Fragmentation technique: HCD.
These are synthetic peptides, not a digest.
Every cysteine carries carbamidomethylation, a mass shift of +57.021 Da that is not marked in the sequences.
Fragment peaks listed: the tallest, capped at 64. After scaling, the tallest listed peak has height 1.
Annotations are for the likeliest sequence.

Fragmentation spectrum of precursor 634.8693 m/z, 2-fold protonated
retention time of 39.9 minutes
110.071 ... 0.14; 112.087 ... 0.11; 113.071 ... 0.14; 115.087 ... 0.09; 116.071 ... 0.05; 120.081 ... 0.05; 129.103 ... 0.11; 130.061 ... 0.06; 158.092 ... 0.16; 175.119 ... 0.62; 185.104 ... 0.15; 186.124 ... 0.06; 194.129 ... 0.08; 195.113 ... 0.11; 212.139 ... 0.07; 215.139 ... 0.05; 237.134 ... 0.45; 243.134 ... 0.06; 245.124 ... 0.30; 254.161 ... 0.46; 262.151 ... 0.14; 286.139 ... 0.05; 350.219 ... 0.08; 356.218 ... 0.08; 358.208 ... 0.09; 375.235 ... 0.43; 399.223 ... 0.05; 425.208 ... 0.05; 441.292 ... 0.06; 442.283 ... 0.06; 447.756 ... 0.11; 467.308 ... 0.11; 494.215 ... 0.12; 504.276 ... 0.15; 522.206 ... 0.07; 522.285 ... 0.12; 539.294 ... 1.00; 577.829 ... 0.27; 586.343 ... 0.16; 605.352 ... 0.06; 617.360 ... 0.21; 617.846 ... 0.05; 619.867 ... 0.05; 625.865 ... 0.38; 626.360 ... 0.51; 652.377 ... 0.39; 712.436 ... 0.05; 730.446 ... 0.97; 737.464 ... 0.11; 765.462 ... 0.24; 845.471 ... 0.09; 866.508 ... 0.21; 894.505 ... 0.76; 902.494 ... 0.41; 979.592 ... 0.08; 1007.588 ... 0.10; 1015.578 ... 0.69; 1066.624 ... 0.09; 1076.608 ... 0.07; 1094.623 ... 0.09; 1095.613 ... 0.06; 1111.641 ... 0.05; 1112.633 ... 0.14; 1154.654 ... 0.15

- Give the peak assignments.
  175.12 -> y1, 262.15 -> y2, 375.24 -> y3, 504.28 -> y4, 617.36 -> y5, 730.45 -> y6, 845.47 -> y7, 902.49 -> y8, 1015.58 -> y9, 586.34 -> y10++, 254.16 -> b2, 539.29 -> b5, 652.38 -> b6, 765.46 -> b7, 894.51 -> b8, 447.76 -> b8++, 1007.59 -> b9, 1094.62 -> b10, 158.09 -> y1-NH3, 245.12 -> y2-NH3, 358.21 -> y3-NH3, 712.44 -> y6-H2O, 1154.65 -> y10-NH3, 577.83 -> y10-NH3++, 237.13 -> b2-NH3, 350.22 -> b3-NH3, 1076.61 -> b10-H2O, 737.46 -> a7, 866.51 -> a8, 979.59 -> a9, 1066.62 -> a10, 625.87 -> precursor-H2O++, 626.36 -> precursor-NH3++, 215.14 -> internal IE-CO, 243.13 -> internal IE, 286.14 -> internal LGD, 356.22 -> internal LIE, 399.22 -> internal LGDL, 112.09 -> immonium R-NH3

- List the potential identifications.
  PRLGDLIEISR
Est. probability: 0.99
Other contenders: none

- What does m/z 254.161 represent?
  That peak, m/z 254.161, is b2: the first 2 residues (PR), charge 1+.

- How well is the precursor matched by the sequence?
  The error is -0.6 ppm, given a calculated m/z of 634.8697.